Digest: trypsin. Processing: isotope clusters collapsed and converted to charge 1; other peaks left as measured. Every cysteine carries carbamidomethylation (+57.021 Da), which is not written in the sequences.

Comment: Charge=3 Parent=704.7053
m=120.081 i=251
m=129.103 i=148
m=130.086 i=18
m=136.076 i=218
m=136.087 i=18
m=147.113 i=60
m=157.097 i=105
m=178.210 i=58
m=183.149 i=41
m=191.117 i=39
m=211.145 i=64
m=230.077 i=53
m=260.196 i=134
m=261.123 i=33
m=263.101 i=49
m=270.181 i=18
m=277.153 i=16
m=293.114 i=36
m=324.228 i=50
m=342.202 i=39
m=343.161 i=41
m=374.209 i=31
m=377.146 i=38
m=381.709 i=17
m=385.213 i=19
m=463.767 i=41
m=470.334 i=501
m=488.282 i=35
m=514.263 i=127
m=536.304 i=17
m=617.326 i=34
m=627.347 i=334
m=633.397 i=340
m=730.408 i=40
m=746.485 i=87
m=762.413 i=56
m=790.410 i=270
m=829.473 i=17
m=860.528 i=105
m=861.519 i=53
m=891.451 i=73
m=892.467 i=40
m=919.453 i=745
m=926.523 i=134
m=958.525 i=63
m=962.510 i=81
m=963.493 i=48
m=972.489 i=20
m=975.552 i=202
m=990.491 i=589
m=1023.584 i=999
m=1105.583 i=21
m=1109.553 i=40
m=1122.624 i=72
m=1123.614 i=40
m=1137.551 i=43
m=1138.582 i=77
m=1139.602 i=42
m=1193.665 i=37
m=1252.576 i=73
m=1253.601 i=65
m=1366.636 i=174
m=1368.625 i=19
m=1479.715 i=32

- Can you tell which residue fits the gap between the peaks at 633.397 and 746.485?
  Spacing 113.088 -> leucine or isoleucine (L/I), residue mass 113.084.

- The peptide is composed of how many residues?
  17 residues long.

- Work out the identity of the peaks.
  147.113 -> y1, 260.196 -> y2, 470.334 -> y4, 633.397 -> y5, 746.485 -> y6, 860.528 -> y7, 975.552 -> y8, 488.282 -> y8^2, 1122.624 -> y9, 1193.665 -> y10, 385.213 -> b3, 514.263 -> b4, 627.347 -> b5, 790.410 -> b6, 919.453 -> b7, 990.491 -> b8, 1137.551 -> b9, 1252.576 -> b10, 1366.636 -> b11, 1479.715 -> b12, 129.103 -> y1-18, 130.086 -> y1-17, 958.525 -> y8-17, 1105.583 -> y9-17, 120.081 -> b2-17^2, 972.489 -> b8-18, 762.413 -> a6, 183.149 -> int. PI-28, 211.145 -> int. PI, 230.077 -> int. DN, 261.123 -> int. YP, 263.101 -> int. FD, 277.153 -> int. IY, 293.114 -> int. YE, 324.228 -> int. PIL, 343.161 -> int. DNI, 374.209 -> int. IYP, 377.146 -> int. FDN, 136.076 -> Imm-Y

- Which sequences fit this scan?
    VREEIYEAFDNIYPILK 99%

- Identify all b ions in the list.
  b3, b4, b5, b6, b7, b8, b9, b10, b11 and b12.

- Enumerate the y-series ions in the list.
  y1, y2, y4, y5, y6, y7, y8, y9 and y10.

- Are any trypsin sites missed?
  1, C-terminal to R2.

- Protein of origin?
  TATA-box-binding protein (Tbp, P53361, Spodoptera frugiperda), residues 286 to 302; it is shared, with other genes numbering 1.